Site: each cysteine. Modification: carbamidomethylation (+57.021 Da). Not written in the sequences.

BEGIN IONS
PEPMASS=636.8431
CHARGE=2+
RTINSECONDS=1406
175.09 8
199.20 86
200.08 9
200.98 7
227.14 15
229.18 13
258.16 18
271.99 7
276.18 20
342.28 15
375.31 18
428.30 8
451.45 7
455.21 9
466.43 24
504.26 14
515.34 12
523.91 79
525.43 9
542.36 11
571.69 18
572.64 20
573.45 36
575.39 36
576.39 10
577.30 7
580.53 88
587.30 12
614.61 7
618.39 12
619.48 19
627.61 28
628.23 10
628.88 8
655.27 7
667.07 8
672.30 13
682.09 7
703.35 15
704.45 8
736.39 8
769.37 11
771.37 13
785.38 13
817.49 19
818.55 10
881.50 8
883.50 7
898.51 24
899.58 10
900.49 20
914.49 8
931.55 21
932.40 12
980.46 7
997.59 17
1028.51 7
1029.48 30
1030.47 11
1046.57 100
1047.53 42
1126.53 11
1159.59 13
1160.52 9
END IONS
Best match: LLDNNKAEVEK, 0.99
Theoretical neutral mass: 1271.6721 Da | Bonds covered: 10 of 10 | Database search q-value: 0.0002 | Observed mass: 1271.672 Da | Stretches of unproven order: none
Labelled peaks: 276.18 = y_2, 375.31 = y_3, 504.26 = y_4, 575.39 = y_5, 703.35 = y_6, 817.49 = y_7, 931.55 = y_8, 466.43 = y_8^2+, 1046.57 = y_9, 523.91 = y_9^2+, 1159.59 = y_10, 580.53 = y_10^2+, 227.14 = b_2, 342.28 = b_3, 769.37 = b_7, 898.51 = b_8, 997.59 = b_9, 1126.53 = b_10, 258.16 = y_2-H2O, 914.49 = y_8-NH3, 1028.51 = y_9-H2O, 881.50 = b_8-NH3, 980.46 = b_9-NH3, 199.20 = a_2, 428.30 = a_4, 542.36 = a_5, 576.39 = y_5 iso1, 704.45 = y_6 iso1, 818.55 = y_7 iso1, 899.58 = b_8 iso1, 932.40 = y_8 iso1, 1047.53 = y_9 iso1, 1160.52 = y_10 iso1

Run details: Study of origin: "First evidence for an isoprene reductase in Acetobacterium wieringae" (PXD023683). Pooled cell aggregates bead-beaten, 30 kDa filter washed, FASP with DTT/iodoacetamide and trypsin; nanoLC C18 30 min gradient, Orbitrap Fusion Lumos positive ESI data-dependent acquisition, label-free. Sample conditions: organism: enrichment culture (Acetobacterium wieringae and Comamonas sp.); material: cells; medium: H2/bicarbonate minimal medium; treatment: isoprene; time: 10 days. Protein digestion was performed with trypsin. Mass spectrometer Orbitrap Fusion Lumos, fragmentation HCD. MS2 resolution: low (0.5 m/z tolerance).